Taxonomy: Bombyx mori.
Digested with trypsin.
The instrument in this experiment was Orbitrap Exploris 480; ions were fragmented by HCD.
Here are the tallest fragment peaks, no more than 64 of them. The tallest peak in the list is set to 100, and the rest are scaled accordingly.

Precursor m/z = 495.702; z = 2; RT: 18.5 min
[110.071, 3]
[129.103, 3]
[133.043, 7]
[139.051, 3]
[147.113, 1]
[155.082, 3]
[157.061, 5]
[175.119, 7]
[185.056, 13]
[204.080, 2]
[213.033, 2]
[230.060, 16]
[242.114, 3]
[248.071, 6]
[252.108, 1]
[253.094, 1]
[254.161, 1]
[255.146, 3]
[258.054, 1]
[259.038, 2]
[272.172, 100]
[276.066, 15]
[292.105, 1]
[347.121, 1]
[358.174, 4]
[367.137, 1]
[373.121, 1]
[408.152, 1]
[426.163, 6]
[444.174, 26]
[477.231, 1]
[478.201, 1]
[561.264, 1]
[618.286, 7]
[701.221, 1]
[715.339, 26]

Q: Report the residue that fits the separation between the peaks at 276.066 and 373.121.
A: A residue mass of 97.053, that of proline (P), matches the observed gap of 97.055.

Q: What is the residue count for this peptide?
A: 9 residues in total.

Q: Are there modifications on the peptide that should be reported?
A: Yes, it bears carbamidomethylation on C1.

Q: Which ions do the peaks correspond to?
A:
y1 +R	175.119
y2 +P	272.172
y5 +SSD	561.264
y6 +G	618.286
y7 +P	715.339
y7(2+)	358.174
b2 +C[Carbamidomethyl]D	276.066
b3 +P	373.121
y2-18	254.161
y2-17	255.146
b2-18	258.054
b7-18	701.221
a1	133.043
a2	248.071
internal PG	155.082
internal PGS	242.114
internal GSSD	347.121
internal PGSSD	444.174

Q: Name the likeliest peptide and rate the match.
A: C[Carbamidomethyl]DPGSSDPR
Certainty: 99%

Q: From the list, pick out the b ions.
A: b2 and b3.

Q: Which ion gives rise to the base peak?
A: The peak at m/z 272.172 is y2: the last 2 residues (PR), charge 1+.

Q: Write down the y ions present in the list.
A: y1, y2, y5, y6 and y7.